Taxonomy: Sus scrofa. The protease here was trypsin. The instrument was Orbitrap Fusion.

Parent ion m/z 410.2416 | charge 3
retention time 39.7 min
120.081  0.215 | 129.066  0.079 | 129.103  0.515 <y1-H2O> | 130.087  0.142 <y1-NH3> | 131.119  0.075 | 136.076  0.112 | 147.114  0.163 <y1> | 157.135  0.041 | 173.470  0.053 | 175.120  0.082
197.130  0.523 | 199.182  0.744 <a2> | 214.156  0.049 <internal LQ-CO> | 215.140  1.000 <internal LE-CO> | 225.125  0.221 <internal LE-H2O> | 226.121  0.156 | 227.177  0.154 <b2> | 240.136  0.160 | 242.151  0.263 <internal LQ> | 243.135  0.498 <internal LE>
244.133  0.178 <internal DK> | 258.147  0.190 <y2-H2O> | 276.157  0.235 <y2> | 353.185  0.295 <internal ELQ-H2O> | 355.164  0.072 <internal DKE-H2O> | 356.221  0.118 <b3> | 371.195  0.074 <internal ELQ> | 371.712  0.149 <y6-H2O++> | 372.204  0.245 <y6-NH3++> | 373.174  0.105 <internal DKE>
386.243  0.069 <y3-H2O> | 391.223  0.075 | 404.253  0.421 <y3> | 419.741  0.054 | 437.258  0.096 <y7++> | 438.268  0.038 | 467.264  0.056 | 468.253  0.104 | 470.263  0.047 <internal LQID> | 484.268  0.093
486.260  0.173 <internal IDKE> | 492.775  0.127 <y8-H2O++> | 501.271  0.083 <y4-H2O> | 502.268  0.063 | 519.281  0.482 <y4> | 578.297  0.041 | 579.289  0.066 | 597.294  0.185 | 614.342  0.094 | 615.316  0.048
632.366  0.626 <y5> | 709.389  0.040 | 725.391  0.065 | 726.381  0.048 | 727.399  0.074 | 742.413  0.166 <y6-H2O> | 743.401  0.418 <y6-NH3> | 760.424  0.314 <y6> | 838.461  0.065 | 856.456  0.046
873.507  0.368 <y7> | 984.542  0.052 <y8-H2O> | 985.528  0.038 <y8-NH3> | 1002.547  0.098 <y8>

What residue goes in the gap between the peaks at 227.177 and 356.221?
The peaks are 129.044 apart, matching glutamate (E) with residue mass 129.043.

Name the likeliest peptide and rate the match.
LLELQIDKEK 99%

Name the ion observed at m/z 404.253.
Peak m/z 404.253 -> y3: the last 3 residues (KEK), charge 1+.

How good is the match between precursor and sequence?
With a calculated m/z of 410.2431, the error comes to -3.6 ppm.

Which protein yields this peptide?
Apolipoprotein R (APOR, Q03472), residues 185 to 194 (shared; other genes: 15).

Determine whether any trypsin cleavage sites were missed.
Yes, 1: after K8.